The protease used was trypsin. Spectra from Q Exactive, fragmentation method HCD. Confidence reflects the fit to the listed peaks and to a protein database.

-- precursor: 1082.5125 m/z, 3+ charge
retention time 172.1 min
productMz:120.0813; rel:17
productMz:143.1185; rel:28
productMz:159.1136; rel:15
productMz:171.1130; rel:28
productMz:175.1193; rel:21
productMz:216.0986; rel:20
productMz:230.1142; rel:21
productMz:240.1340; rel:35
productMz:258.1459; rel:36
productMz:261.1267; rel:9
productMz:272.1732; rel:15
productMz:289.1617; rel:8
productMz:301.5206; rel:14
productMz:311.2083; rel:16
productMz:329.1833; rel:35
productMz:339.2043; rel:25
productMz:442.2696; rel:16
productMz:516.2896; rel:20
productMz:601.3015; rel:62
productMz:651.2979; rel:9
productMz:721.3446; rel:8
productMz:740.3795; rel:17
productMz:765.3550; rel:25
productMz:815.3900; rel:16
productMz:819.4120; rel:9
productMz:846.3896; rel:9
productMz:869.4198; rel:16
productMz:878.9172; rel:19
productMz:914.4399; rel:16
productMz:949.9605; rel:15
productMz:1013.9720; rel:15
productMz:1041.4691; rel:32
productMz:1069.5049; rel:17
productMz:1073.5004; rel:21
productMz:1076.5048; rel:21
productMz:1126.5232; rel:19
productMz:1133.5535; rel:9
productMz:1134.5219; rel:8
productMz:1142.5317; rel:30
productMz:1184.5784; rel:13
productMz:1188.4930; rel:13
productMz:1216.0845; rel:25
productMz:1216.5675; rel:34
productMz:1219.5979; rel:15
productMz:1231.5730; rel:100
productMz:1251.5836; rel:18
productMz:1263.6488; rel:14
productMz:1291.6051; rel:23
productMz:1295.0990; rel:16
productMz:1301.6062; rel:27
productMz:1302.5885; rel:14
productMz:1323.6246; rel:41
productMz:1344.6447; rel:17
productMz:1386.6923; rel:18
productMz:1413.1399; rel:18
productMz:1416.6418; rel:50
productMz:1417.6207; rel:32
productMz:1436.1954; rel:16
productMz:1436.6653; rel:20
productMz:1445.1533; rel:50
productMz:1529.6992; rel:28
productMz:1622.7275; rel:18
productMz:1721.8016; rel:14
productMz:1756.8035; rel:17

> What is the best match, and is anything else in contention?
GLSVGGEGSAFEQQAAGAVLDLM(ox)GDESHNLNR
Certainty: firm

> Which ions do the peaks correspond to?
120.0813 imm. F, 143.1185 a2, 171.1130 b2, 175.1193 y1, 216.0986 internal GSA, 240.1340 b3-H2O, 258.1459 b3, 261.1267 internal LM(ox), 289.1617 y2, 339.2043 b4-H2O, 516.2896 y4, 651.2979 y11^2+, 740.3795 y6, 765.3550 y13^2+, 815.3900 b10, 869.4198 y7, 878.9172 y16^2+, 914.4399 y17^2+, 949.9605 y18^2+, 1013.9720 y19^2+, 1041.4691 y9, 1069.5049 y20-NH3^2+, 1073.5004 b12-H2O, 1076.5048 prec-H2O^3+, 1142.5317 y21^2+, 1188.4930 y10, 1216.0845 y22^2+, 1251.5836 y23^2+, 1295.0990 y24^2+, 1301.6062 y11, 1323.6246 y25^2+, 1436.6653 y28-NH3^2+, 1445.1533 y28^2+, 1529.6992 y13, 1756.8035 y16

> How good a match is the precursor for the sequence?
Error +3.1 ppm vs. calculated m/z 1082.5091.

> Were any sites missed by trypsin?
Count: 0.

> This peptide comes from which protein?
ATP-dependent RNA helicase DDX54 (DDX54, A0A8V0ZFN9, Gallus gallus), residues 648 to 679.